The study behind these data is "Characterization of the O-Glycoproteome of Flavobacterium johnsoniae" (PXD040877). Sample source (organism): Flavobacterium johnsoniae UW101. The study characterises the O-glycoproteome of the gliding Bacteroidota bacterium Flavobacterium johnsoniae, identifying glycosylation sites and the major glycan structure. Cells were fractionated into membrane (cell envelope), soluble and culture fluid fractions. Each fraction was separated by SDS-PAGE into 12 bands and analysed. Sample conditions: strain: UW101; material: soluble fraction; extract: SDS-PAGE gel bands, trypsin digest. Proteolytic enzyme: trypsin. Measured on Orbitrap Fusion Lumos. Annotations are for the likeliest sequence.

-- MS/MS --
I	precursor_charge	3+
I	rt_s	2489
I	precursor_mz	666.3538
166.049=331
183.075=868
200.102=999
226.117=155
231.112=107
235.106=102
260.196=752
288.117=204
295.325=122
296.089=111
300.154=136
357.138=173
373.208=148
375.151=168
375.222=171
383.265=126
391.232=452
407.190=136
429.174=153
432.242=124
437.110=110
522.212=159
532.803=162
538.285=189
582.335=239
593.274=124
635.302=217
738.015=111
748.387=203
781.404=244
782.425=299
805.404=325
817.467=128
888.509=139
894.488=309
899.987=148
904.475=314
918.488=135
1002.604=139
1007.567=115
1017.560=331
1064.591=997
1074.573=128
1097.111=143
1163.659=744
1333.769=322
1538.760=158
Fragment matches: 260.196 y2, 375.222 y3, 538.285 y4, 781.404 y6, 894.488 y7, 1007.567 y8, 1064.591 y9, 532.803 y9^2, 1163.659 y10, 582.335 y10^2, 1333.769 y12, 782.425 y14^2, 200.102 b2, 183.075 b2-17, 235.106 internal-FS, 288.117 internal-TEG, 300.154 internal-EGI, 375.151 internal-STEG, 383.265 internal-IVGL, 407.190 internal-DKY, 522.212 internal-DKYD
Proposed peptide: AQFSTEGIVGLLDKYDIK (prob. 0.99)
Modifications: none
Chemical formula: C91H145N21O29
Calculated mass: 1996.0517 Da
Bond coverage: 11 of 17
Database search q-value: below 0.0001
Species: Flavobacterium johnsoniae
Order not fixed by the main ion series: A1-Q2, F3-S4, T5-E6, G7-I8, D13-K14, I17-K18